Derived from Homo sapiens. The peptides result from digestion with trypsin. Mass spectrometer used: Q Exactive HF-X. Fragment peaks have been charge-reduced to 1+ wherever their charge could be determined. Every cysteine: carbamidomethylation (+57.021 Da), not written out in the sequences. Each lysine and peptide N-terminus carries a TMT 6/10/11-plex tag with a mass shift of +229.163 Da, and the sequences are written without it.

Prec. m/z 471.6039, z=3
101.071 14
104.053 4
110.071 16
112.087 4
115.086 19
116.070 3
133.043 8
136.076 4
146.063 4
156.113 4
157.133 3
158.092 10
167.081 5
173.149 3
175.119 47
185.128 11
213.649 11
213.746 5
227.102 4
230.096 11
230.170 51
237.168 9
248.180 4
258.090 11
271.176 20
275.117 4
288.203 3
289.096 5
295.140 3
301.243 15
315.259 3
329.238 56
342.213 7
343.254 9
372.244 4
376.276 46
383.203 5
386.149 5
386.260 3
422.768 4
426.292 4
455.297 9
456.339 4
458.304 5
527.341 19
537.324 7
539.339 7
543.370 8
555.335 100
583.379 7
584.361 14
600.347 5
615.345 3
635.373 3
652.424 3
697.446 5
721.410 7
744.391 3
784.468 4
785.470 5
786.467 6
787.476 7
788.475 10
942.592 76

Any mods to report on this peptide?
Negative.

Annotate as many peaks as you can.
y(1) +K 376.276, y(2)++ +P 237.168, b(1) +V 329.238, b(2) +P 426.292, b(3) +E 555.335, y(3)-H2O 583.379, y(3)-NH3 584.361, y(4)-NH3 744.391, b(3)-H2O 537.324, a(1) 301.243, a(3) 527.341, internal-PCQ 386.149, Q immonium 101.071, C(cam) immonium 133.043, whole tag 230.170

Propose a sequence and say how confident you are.
VPEPCQPK
Probability: 0.98

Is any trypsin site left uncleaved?
Count: 0.

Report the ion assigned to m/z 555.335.
m/z: 555.335 | Ion: b(3) | Description: the first 3 residues (VPE), charge 1+

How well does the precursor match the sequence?
The error is 0.0 ppm relative to the theoretical m/z of 471.6039.